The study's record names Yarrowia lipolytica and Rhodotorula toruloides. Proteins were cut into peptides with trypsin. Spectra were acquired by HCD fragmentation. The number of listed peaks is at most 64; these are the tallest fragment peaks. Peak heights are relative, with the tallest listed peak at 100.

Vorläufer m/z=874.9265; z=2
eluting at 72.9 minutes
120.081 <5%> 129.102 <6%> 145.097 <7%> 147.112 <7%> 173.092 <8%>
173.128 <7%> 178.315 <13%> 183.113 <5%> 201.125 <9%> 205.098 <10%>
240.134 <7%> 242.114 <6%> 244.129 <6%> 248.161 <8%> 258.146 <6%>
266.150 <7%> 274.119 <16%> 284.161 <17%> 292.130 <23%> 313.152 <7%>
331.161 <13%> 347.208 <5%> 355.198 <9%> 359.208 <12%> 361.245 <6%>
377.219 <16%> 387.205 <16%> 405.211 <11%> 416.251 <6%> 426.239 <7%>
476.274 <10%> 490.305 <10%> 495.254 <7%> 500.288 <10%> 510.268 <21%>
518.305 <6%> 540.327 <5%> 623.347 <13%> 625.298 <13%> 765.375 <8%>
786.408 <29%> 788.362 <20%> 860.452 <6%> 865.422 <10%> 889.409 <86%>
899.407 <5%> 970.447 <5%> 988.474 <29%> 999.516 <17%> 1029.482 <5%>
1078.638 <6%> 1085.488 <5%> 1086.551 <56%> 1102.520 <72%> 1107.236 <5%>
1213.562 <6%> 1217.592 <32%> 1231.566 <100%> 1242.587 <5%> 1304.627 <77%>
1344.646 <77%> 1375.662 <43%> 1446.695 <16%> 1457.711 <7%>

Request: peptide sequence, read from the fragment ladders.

The precursor ion at m/z 874.9265 carries charge 2+, so its neutral mass is 1747.838 Da.

y series, read from the C-terminus, beginning at water plus a proton (19.018):
y ion 347.208: +328.190 = an unread stretch
y ion 510.268: +163.060 = Y
y ion 625.298: +115.030 = D
y ion 788.362: +163.064 = Y
y ion 889.409: +101.047 = T
y ion 988.474: +99.065 = V
y ion 1102.520: +114.046 = N
y ion 1231.566: +129.046 = E
y ion 1344.646: +113.080 = L/I
y ion 1457.711: +113.065 = L/I
From: last y ion; to: whole peptide (MH+); difference: 291.13 = tentatively Q + Y, order unknown

b ions in order from the N-terminus, measured from a proton (1.007):
b2 205.098: +204.091 = tentatively F + G, order unknown
b3 292.130: +87.032 = S
b4 405.211: +113.081 = L/I
b5 518.305: +113.094 = L/I
b ion 860.452: +342.147 = an unread stretch

What the steps support is [gap 204.091]SLLENVTYDY[gap 328.190]; they leave the rest open. Each L may be isoleucine.

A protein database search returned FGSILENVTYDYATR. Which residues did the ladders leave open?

The gap of 204.091 is FG, calculated 204.090.
The gap of 328.190 is ATR, calculated 328.186.
Peptide mass: 1747.842 Da (calculated).

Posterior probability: 99%
Matched peaks:
mz,ion
120.081,immonium F
145.097,int(AT-CO)
173.092,int(AT)
173.128,int(SI-CO)
183.113,int(SI-H2O)
201.125,int(SI)
205.098,b2
240.134,int(GSI-H2O)
258.146,int(GSI)
274.119,b3-H2O
292.130,b3
347.208,y3
377.219,a4
387.205,b4-H2O
405.211,b4
490.305,a5
500.288,b5-H2O
510.268,y4
518.305,b5
625.298,y5
788.362,y6
860.452,b8
889.409,y7
988.474,y8
1085.488,y9-NH3
1102.520,y9
1213.562,y10-H2O
1231.566,y10
1344.646,y11
1457.711,y12